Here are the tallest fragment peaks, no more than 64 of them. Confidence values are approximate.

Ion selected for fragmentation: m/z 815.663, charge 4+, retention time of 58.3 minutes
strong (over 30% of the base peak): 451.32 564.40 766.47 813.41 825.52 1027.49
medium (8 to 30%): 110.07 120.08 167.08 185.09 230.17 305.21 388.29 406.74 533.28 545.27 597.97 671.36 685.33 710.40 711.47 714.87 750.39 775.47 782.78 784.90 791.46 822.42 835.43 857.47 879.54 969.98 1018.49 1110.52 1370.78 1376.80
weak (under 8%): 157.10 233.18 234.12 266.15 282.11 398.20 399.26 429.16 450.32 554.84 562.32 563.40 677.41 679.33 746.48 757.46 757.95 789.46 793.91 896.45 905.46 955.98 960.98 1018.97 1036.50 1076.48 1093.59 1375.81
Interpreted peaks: y1 +K(tmtpro) at 451.32, y2 +L at 564.40, y3 +F at 711.47, y4 +N at 825.52, y7^2 +PSV at 554.84, y18^2 at 1110.52, b3 +(tmtpro)-AGE at 562.32, b5 +AR at 789.46, b11^2 at 671.36, b12^2 +S at 714.87, b13^2 +A at 750.39, b18^2 at 1018.97, b19^2 +D at 1076.48, b14-98^2 at 784.90, b15-98^2 at 813.41, b17-98^2 at 905.46, b18-98^2 at 969.98, b19-98^2 at 1027.49, PS-28 internal at 157.10, PS-18 internal at 167.08, PS internal at 185.09, PSVN internal at 398.20, PSED internal at 429.16, PSVNF internal at 545.27, imm(F) at 120.08, cleaved tag at 305.21
Ranked matches:
* (tmtpro)-AGEARPGPTAESAS(ph)GPSEDPSVNFLK(tmtpro)	75%
* (tmtpro)-AGEARPGPTAESASGPS(ph)EDPSVNFLK(tmtpro)	25%
Localization is not certain.
From protein: Sequestosome-1 (SQSTM1, Q13501)
Taxon: Homo sapiens

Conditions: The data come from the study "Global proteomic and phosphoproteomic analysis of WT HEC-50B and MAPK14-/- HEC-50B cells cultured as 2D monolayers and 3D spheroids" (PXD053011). Sample: Homo sapiens. Recorded for this sample: strain: HEC-50B; material: cells; time: 12 days culture; extract: phosphopeptides (Fe-NTA enrichment); mixed conditions: wild type and MAPK14 knockout, 2D monolayer and 3D spheroid; fraction: 3. The digesting enzyme was trypsin. Instrument: Orbitrap Exploris 480, HCD.